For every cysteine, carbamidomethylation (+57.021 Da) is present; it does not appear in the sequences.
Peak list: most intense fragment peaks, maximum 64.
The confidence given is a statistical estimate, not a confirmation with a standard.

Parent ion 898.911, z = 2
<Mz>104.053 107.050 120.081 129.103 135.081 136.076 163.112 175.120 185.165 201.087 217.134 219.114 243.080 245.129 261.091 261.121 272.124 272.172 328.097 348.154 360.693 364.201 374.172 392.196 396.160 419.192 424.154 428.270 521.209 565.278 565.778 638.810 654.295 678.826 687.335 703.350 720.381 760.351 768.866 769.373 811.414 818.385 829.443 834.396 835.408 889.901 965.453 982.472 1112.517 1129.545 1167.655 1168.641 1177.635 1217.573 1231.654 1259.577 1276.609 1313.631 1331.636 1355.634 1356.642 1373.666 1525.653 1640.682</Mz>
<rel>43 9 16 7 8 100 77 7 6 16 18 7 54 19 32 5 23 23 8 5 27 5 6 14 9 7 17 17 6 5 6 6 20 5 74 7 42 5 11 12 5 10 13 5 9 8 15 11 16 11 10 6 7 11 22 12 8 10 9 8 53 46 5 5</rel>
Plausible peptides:
* [+42.0106]-SMYPFFFDYERPR - 99%
Monoisotopic mass: 1795.8028 Da | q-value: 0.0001 | Residues whose order the peaks leave open: Y9-E10
Peak identities:
imm. Y: 136.076
y10++: 687.335
b2-H2O+: 243.080
y10-NH3+: 1356.642
y10+: 1373.666
imm. M: 104.053
y5+: 720.381
b2+: 261.091
y2+: 272.172
internal PFFFD: 654.295
internal PF: 245.129
internal PF-CO: 217.134
b3+: 424.154
y3+: 428.270
y8-NH3+: 1112.517
imm. F: 120.081
y7-NH3+: 965.453
internal PFF: 392.196
y11++ iso1: 769.373
y9-NH3+: 1259.577
y8+: 1129.545
y7+: 982.472
y11++: 768.866
y6-NH3+: 818.385
y6+: 835.408
a3+: 396.160
y9+: 1276.609
y10-H2O+: 1355.634
precursor-H2O++: 889.901
y5-NH3+: 703.350
y1+: 175.120
b4+: 521.209
y8++ iso1: 565.778
y9++: 638.810
b11+: 1525.653
y12++: 834.396
y10-NH3++: 678.826
y8++: 565.278
y11-NH3++: 760.351

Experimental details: Digest: trypsin. Setup: Q Exactive, HCD.